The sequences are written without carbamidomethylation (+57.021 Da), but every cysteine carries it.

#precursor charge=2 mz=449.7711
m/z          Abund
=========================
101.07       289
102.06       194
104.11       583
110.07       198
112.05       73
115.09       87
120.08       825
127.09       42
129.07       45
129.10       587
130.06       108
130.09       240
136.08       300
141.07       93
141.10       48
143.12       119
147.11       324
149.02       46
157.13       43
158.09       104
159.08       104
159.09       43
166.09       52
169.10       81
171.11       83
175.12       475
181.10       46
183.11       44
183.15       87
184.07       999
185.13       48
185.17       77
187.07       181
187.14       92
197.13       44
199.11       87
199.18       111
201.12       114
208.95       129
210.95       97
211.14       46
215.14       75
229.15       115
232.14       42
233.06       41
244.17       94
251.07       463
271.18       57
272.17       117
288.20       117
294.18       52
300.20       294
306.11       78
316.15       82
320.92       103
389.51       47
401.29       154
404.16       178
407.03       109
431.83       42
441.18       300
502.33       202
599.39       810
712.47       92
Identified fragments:
| m/z | ion |
|---|---|
| 599.39 | y5 |
| 175.12 | y1 |
| 300.20 | y5^2 |
| 502.33 | y4 |
| 187.07 | b2 |
| 401.29 | y3 |
| 288.20 | y2 |
| 158.09 | y1-NH3 |
| 159.08 | a2 |
| 712.47 | y6 |
| 271.18 | y2-NH3 |
Peptide matches:
1. ADLPTLLR (0.99)
PTMs: none
Formula: C40H71N11O12
Calculated monoisotopic mass: 897.5284 Da
Matched intensity: 23%
Bonds covered: 6 of 7
Protein match: Uncharacterized protein (D9Q98_007266, A0A9D4TKV8)
Taxon: Chlorella vulgaris
Observed mass: 897.528 Da

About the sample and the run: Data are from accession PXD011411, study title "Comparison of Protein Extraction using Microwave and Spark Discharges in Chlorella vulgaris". The analysed material came from Chlorella vulgaris. Recorded for this sample: material: whole cells; treatment: spark discharge; extract: pellet; time: directly processed. Digestion protease: trypsin. Tandem mass spectra were obtained on Q Exactive by means of HCD fragmentation.